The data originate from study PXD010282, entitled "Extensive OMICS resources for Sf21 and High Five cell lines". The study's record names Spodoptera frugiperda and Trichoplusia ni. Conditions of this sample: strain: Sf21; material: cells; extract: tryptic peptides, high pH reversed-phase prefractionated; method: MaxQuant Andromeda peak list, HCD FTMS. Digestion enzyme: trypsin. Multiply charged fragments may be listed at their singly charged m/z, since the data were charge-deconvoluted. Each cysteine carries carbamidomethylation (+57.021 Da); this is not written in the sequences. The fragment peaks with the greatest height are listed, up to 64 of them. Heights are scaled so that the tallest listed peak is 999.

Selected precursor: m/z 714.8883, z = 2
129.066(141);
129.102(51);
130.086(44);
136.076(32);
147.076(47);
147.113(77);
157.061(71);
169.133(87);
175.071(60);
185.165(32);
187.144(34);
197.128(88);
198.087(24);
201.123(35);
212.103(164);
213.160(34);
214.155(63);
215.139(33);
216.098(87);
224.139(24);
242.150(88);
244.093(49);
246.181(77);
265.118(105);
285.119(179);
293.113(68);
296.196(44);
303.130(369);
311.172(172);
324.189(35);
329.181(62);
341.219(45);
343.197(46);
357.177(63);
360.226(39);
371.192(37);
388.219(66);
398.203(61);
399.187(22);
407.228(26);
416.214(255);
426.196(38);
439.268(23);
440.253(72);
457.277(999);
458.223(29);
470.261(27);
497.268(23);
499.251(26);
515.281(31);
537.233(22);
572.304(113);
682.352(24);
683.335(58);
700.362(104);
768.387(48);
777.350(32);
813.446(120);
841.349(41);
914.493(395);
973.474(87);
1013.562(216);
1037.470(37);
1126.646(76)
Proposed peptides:
1. SSQLVTLQDPNVK (99%)
Modified residues: none; Molecular formula: C61H105N17O22; Monoisotopic mass: 1427.7620 Da; Share of listed intensity explained: 85%; Backbone bonds with an ion: 11 of 12; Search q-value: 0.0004; Observed mass: 1427.762 Da
Fragment ions:
* 129.102 = y1-H2O
* 130.086 = y1-NH3
* 147.076 = a2
* 147.113 = y1
* 157.061 = b2-H2O
* 175.071 = b2
* 185.165 = internal-LV-CO
* 187.144 = internal-TL-CO
* 197.128 = internal-TL-H2O
* 198.087 = internal-SQ-H2O
* 201.123 = internal-VT
* 212.103 = internal-PN
* 213.160 = internal-LV
* 214.155 = internal-QL-CO
* 215.139 = internal-TL
* 216.098 = internal-SQ
* 242.150 = internal-QL
* 244.093 = internal-QD
* 246.181 = y2
* 285.119 = b3-H2O
* 303.130 = b3
* 311.172 = internal-PNV
* 329.181 = internal-SQL
* 341.219 = internal-QLV
* 343.197 = y3-NH3
* 357.177 = internal-LQD
* 360.226 = y3
* 388.219 = a4
* 398.203 = b4-H2O
* 399.187 = b4-NH3
* 407.228 = y7(2+)
* 416.214 = b4
* 426.196 = internal-DPNV
* 439.268 = y4-H2O
* 440.253 = y4-NH3
* 457.277 = y4
* 458.223 = internal-TLQD
* 497.268 = b5-H2O
* 515.281 = b5
* 572.304 = y5
* 682.352 = y6-H2O
* 683.335 = y6-NH3
* 700.362 = y6
* 813.446 = y7
* 914.493 = y8
* 1013.562 = y9
* 1126.646 = y10